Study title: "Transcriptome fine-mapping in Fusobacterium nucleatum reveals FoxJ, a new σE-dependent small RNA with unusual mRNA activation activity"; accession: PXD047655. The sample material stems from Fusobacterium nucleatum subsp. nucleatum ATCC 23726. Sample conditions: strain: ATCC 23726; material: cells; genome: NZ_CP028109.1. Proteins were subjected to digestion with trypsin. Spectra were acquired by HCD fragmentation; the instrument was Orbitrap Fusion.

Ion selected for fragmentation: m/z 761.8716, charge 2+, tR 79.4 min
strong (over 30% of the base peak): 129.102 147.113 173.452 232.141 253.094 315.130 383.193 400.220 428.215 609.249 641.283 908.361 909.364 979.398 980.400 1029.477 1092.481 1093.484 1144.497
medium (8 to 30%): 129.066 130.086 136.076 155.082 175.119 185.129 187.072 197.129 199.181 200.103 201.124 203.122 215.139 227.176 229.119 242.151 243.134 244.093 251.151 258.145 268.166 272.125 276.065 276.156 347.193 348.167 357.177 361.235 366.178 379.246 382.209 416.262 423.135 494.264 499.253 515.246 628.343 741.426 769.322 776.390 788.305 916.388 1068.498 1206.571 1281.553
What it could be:
1. KLHDLFC[+57.0215]DFAEK (prob. 99%)
Modified residues: carbamidomethylation on C7 | Molecular formula: C69H103N17O20S | Monoisotopic mass: 1521.7286 Da | Explained intensity: 22% | Cleavages seen: 8 of 11 | Measured neutral mass: 1521.729 Da | Order not fixed by the main ion series: K1-L2, D4-L5, C7-D8
Ion assignments: 147.11 [y1], 276.16 [y2], 347.19 [y3], 769.32 [y6], 916.39 [y7], 1144.50 [y9], 1281.55 [y10], 641.28 [y10^2], 379.25 [b3], 1029.48 [b8], 515.25 [b8^2], 129.10 [y1-H2O], 130.09 [y1-NH3], 258.15 [y2-H2O], 361.24 [b3-H2O]
Probably mixed in: AGADIIAPSDMMDGR (2+), giving 129.07 [b2], 175.12 [y1], 200.10 [b3], 232.14 [y2], 315.13 [b4], 428.22 [b5], 609.25 [y5], 908.36 [y8], 979.40 [y9], 1092.48 [y10]